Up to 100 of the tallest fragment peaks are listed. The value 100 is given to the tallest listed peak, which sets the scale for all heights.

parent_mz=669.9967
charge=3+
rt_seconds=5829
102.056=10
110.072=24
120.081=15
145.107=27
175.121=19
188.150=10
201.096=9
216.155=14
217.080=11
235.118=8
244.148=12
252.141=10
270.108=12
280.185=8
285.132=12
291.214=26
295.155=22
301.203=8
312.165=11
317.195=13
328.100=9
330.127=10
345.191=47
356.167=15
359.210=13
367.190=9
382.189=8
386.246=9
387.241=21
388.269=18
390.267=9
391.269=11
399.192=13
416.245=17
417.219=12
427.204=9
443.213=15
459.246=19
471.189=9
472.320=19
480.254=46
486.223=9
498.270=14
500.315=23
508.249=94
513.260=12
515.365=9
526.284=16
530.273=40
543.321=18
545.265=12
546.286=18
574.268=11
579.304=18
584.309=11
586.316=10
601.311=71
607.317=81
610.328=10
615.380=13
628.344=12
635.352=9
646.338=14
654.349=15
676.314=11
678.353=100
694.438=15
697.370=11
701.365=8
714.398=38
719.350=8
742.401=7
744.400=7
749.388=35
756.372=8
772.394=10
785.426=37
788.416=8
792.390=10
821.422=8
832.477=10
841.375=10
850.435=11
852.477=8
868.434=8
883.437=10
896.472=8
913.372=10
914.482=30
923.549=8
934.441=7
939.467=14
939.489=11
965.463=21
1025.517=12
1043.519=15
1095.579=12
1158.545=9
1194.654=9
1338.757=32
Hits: {"[iTRAQ4plex]-AEYVAATDEEALAAFHR": 0.99}
Calculated monoisotopic mass: 2006.9820 Da | Matched intensity: 53% | Bond coverage: 14 of 16 | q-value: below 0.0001 | Source protein: Tryptophan synthase beta chain (trpB, B5EK18) | Measured neutral mass: 2006.968 Da
Matched peaks: Imm-H (110.072), Imm-F (120.081), intact tag (145.107), y1 (175.121), a1 (188.150), internal-TD (217.080), internal-FH (285.132), a2 (317.195), internal-EEA (330.127), b2 (345.191), internal-AFH (356.167), internal-AAFH (427.204), internal-EEAL (443.213), y3 (459.246), a3 (480.254), b3 (508.249), y4-17 (513.260), y4 (530.273), y5 (601.311), b4 (607.317), b5 (678.353), y6-17 (697.370), y6 (714.398), b6 (749.388), y7 (785.426), b7 (850.435), y8-18 (896.472), y8 (914.482), b8 (965.463), y9-18 (1025.517), y9 (1043.519), y10 (1158.545)

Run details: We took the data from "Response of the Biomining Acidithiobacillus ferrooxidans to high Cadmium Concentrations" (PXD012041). The sample was obtained from Acidithiobacillus ferrooxidans ATCC 53993. The study asks how the biomining acidophile Acidithiobacillus ferrooxidans ATCC 53993 copes with high cadmium concentrations. Cells grown without cadmium, cells adapted to 100 mM CdSO4 and cells given a 60 min shock in 75 mM CdSO4 were compared by iTRAQ 4-plex quantitative proteomics. The three labelled samples were pooled into one mix, which was injected three times as technical replicates. The digestion used trypsin. Spectra from TripleTOF 5600.